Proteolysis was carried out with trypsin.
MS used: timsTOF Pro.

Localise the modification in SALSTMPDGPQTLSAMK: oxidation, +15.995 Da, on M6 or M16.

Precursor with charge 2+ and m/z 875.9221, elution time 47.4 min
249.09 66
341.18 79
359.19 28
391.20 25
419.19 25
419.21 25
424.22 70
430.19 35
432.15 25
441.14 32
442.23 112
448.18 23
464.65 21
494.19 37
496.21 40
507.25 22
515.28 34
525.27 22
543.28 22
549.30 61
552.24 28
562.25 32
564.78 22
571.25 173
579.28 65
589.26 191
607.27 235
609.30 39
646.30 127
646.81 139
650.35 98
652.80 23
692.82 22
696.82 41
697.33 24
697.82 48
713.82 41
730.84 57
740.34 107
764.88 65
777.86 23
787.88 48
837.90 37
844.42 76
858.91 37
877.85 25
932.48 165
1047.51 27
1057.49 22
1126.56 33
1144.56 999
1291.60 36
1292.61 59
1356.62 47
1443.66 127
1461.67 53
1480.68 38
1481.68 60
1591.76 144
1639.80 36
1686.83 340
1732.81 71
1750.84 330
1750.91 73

The modification lies on M6, hence SALSTM(ox)PDGPQTLSAMK. b6 at 607.27, y9 at 932.48 and y11 at 1144.56 can be matched with the modification on M6, but not with it on M16.

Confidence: 0.99
Peak assignments: internal TM(ox) at 249.09, b4-18 at 341.18, y4-17 at 419.19, b5-18 at 442.23, b6-64 at 543.28, y5 at 549.30, a6 at 579.28, b6-18 at 589.26, b6 at 607.27, y12^2 at 646.30, y12^2+i at 646.81, y6 at 650.35, y13^2 at 696.82, y14^2 at 740.34, y15-18^2 at 787.88, y9 at 932.48, y10 at 1047.51, y11-18 at 1126.56, y11 at 1144.56, y12 at 1291.60, y14-18 at 1461.67, prec at 1750.84